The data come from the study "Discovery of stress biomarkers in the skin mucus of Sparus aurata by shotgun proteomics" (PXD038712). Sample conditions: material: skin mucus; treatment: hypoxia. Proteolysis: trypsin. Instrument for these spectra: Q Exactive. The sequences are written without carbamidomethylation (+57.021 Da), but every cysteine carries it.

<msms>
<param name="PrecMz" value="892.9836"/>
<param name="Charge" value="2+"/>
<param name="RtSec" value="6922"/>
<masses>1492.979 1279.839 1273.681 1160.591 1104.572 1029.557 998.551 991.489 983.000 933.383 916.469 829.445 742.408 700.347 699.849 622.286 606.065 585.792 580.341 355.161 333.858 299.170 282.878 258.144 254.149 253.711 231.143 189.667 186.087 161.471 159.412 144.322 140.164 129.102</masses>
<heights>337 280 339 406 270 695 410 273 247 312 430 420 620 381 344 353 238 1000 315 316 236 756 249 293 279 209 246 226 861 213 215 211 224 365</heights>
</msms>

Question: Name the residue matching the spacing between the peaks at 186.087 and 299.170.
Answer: The separation is 113.083, consistent with leucine or isoleucine (L/I) at residue mass 113.084.

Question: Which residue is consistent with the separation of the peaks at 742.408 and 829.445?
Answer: The residue matching the gap of 87.037 is serine (S), residue mass 87.032.

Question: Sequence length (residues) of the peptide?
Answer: 16 residues long.

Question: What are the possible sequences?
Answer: ANIVNLMLSSPEQIQK [99%]

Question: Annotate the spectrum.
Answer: 742.408 (y6), 829.445 (y7), 916.469 (y8), 1029.557 (y9), 1160.591 (y10), 1273.681 (y11), 186.087 (b2), 299.170 (b3), 129.102 (y1-H2O), 258.144 (y2-NH3), 355.161 (int PEQ)

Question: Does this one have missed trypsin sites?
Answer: There are none.

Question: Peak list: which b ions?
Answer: b2 and b3.